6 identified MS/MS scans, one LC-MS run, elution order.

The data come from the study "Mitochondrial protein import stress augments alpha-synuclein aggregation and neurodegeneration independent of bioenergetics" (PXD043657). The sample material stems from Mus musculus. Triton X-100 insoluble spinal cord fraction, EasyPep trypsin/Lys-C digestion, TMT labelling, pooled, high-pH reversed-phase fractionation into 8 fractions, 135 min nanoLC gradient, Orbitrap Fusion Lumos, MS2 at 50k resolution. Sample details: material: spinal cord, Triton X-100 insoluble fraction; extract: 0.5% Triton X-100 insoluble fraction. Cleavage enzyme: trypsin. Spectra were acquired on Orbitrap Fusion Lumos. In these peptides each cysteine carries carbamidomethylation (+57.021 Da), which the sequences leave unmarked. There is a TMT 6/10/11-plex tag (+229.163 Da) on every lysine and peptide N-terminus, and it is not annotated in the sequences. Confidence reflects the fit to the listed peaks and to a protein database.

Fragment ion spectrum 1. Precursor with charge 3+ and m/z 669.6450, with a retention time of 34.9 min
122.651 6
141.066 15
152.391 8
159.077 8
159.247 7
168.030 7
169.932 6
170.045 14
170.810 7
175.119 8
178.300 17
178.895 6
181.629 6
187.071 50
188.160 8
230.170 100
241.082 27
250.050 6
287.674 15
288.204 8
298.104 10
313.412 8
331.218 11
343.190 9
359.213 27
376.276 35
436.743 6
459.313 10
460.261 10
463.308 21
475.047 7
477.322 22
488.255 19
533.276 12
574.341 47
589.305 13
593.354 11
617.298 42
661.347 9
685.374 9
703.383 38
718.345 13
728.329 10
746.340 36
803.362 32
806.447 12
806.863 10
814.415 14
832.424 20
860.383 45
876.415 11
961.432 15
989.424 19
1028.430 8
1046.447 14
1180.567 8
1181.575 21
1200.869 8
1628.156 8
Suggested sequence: EEEEGGEGEEED(-h2o)TK
Probability correct: 0.85
Interpreted peaks: 230.17 = tag ion, 187.07 = int(EG), 574.34 = y3, 860.38 = b6, 617.30 = b3, 703.38 = y4, 746.34 = b4, 376.28 = y1, 803.36 = b5, 359.21 = b1, 477.32 = y2, 832.42 = y5, 488.26 = b2, 989.42 = b7, 961.43 = a7, 287.67 = y3++, 1046.45 = b8, 814.42 = y5-H2O, 589.31 = a3, 718.35 = a4, 331.22 = a1, 459.31 = y2-H2O, 460.26 = a2, 728.33 = b4-H2O, 685.37 = y4-H2O, 343.19 = y4-H2O++, 159.08 = int(EG-CO), 1028.43 = b8-H2O

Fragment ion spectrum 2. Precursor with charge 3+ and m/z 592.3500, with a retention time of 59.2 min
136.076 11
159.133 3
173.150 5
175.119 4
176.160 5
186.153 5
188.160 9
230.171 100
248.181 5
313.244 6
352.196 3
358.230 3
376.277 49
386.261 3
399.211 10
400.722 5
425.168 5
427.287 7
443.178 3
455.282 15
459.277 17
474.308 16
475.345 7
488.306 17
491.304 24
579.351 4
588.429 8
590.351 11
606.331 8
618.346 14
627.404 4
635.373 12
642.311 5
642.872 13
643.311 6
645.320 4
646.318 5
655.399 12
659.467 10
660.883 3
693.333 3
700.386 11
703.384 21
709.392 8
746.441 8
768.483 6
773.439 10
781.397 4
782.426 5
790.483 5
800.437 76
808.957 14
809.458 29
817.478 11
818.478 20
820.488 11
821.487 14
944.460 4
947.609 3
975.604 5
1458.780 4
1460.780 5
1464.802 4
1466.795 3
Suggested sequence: PQYKPPDDK
Probability correct: 0.99
Interpreted peaks: 230.17 = tag ion, 800.44 = y5, 376.28 = y1, 491.30 = y2, 703.38 = y4, 488.31 = b4++, 455.28 = b2, 618.35 = b3, 642.87 = b7++, 700.39 = b8++, 136.08 = imm(Y), 590.35 = a3, 606.33 = y3, 746.44 = int(QYKP), 427.29 = a2, 425.17 = int(PPDD), 400.72 = y5++, 975.60 = b4, 782.43 = y5-H2O, 579.35 = y6++, 947.61 = a4, 660.88 = y7++, 352.20 = y4++

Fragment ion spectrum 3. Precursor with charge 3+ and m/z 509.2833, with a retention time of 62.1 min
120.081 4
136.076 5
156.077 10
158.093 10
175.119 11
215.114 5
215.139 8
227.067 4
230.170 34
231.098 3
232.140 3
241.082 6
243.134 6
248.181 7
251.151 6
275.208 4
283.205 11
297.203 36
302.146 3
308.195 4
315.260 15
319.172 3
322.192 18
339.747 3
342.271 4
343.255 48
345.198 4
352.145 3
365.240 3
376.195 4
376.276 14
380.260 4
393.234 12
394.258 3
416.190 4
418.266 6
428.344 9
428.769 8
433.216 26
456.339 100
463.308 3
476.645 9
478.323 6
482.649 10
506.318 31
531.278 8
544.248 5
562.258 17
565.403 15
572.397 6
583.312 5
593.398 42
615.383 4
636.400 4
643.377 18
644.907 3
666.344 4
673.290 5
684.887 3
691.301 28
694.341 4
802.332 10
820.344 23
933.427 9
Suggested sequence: IIHLEEEGGSGR
Probability correct: 0.90
Interpreted peaks: 456.34 = b2, 343.26 = b1, 593.40 = b3, 297.20 = b3++, 230.17 = tag ion, 691.30 = y7, 433.22 = y5, 820.34 = y8, 562.26 = y6, 565.40 = a3, 315.26 = a1, 175.12 = y1, 802.33 = y8-H2O, 158.09 = y1-NH3, 933.43 = y9, 428.34 = a2, 215.14 = int(LE-CO), 418.27 = b5++, 243.13 = int(LE), 251.15 = int(IH), 673.29 = y7-H2O, 215.11 = y2-NH3, 544.25 = y6-H2O, 416.19 = y5-NH3, 376.20 = y4, 302.15 = y3-NH3, 232.14 = y2, 319.17 = y3

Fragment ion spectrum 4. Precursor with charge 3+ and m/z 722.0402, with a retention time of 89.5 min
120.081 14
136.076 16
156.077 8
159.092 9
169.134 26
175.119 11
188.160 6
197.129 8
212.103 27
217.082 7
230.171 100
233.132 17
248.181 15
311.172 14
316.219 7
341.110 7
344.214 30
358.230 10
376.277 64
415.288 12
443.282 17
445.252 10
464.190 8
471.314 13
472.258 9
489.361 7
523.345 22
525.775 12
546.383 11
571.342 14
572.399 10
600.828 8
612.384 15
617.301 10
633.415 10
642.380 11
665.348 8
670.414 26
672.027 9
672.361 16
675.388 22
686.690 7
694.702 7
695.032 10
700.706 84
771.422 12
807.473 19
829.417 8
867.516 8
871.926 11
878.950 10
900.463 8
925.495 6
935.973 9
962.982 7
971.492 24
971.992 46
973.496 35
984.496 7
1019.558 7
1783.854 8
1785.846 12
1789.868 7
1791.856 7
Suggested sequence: NVQAEEM(ox)VEFSSGLK, carrying a sodium ion in place of a proton (+21.982 Da) at an undetermined site
Probability correct: 0.90
Interpreted peaks: 230.17 = tag ion, 700.71 = prec-CH4SO+++, 376.28 = y1, 344.21 = b1, 443.28 = b2, 120.08 = imm(F), 571.34 = b3, 771.42 = b5, 415.29 = a2, 546.38 = y3, 642.38 = b4, 633.42 = y4, 867.52 = y6, 900.46 = b6, 316.22 = a1, 489.36 = y2

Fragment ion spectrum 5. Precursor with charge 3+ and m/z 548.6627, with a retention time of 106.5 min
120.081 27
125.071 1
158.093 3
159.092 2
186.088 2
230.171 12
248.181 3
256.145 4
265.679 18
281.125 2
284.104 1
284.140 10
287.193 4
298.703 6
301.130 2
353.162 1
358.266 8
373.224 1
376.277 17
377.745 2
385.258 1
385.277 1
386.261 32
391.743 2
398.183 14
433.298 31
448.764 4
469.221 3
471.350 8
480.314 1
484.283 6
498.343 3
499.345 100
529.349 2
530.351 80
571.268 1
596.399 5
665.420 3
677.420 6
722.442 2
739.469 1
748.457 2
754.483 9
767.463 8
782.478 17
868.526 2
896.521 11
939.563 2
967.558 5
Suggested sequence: GVLPWNAFPGK
Probability correct: 0.99
Interpreted peaks: 499.35 = b3, 530.35 = y3, 386.26 = b2, 433.30 = y2, 120.08 = imm(F), 265.68 = y3++, 782.48 = b5, 376.28 = y1, 398.18 = int(PWN), 230.17 = tag ion, 896.52 = b6, 284.14 = int(PW), 754.48 = a5, 358.27 = a2, 471.35 = a3, 677.42 = y4, 967.56 = b7, 596.40 = b4, 256.15 = int(PW-CO), 287.19 = b1, 158.09 = int(NA-CO), 469.22 = int(PWNA), 186.09 = int(NA), 159.09 = imm(W), 868.53 = a6, 301.13 = int(WN), 939.56 = a7, 748.46 = y5

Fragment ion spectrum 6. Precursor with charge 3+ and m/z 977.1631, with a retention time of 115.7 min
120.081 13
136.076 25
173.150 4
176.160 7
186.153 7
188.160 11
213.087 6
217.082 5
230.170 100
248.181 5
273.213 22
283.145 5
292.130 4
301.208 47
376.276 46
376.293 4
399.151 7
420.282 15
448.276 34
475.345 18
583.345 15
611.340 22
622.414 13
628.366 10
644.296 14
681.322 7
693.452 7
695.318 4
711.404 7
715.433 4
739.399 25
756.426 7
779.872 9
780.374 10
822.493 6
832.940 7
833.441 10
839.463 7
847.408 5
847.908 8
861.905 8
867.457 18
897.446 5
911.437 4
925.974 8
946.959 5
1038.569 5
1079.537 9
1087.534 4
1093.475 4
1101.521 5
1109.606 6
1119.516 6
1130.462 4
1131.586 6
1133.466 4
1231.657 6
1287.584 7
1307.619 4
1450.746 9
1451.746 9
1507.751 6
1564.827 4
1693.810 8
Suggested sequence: AFYQQPDADTIGYVASEEAFVK, carrying a sodium ion in place of a proton (+21.982 Da) at an undetermined site
Probability correct: 0.90
Interpreted peaks: 230.17 = tag ion, 301.21 = b1, 376.28 = y1, 448.28 = b2, 136.08 = imm(Y), 739.40 = b4, 611.34 = b3, 273.21 = a1, 867.46 = b5, 475.35 = y2, 420.28 = a2, 583.35 = a3, 622.41 = y3, 120.08 = imm(F), 1079.54 = b7, 925.97 = y15++, 693.45 = y4, 711.40 = a4, 839.46 = a5, 1287.58 = b9, 1109.61 = y8, 822.49 = y5, 213.09 = int(PD), 1038.57 = y7, 217.08 = int(SE), 292.13 = int(YQ), 1087.53 = y18-NH3++